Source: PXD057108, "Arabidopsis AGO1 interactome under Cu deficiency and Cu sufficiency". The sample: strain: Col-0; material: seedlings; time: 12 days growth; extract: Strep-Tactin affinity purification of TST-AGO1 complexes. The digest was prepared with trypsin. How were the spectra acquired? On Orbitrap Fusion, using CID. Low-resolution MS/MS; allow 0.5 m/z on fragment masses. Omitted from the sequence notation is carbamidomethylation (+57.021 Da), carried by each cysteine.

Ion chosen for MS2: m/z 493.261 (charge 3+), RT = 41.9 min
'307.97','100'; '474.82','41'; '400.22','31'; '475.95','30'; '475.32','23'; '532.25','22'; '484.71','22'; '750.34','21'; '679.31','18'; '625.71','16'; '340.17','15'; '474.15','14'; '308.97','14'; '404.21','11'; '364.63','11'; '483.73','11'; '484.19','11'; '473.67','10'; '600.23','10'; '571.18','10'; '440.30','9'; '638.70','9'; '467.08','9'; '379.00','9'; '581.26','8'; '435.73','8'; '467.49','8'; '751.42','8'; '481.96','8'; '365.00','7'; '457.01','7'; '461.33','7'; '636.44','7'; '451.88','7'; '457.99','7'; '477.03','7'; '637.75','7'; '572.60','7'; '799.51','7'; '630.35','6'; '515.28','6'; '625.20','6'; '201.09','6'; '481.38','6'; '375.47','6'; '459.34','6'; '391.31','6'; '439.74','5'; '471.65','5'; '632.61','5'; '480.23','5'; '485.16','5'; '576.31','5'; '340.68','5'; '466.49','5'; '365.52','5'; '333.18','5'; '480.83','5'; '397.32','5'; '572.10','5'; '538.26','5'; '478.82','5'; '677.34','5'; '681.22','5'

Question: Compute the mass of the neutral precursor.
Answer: 1476.761 Da, found by subtracting 1.00728 from the m/z and multiplying the difference by 3.

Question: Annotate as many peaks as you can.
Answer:
| m/z | ion |
|---|---|
| 333.18 | y3 +EGK |
| 404.21 | y4 +A |
| 532.25 | y5 +Q |
| 679.31 | y6 +F |
| 750.34 | y7 +A |
| 439.74 | y8^2 +Q |
| 475.32 | y9^2 +A |
| 625.71 | y12^2 +KAT |
| 600.23 | b6 |
| 364.63 | b7^2 +Q |
| 799.51 | b8 +A |
| 400.22 | b8^2 |
| 474.15 | b9^2 +F |
| 637.75 | b12^2 +QAE |
| 201.09 | a2 |
| 340.17 | b3-NH3 or y6^2 |
| 751.42 | y7 13C |

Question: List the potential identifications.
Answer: DLKATAQAFQAEGK
ID confidence: high

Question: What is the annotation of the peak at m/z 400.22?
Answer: m/z 400.22 is labelled b8^2, which refers to the first 8 residues (DLKATAQA), charge 2+.

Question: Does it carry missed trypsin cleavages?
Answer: 1: after K3.

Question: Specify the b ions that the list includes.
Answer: b6, b7, b8, b9 and b12.

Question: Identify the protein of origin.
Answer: Transcriptional corepressor LEUNIG (LUG, Q9FUY2), residues 24 to 37 (not unique: other genes encoding it, 3).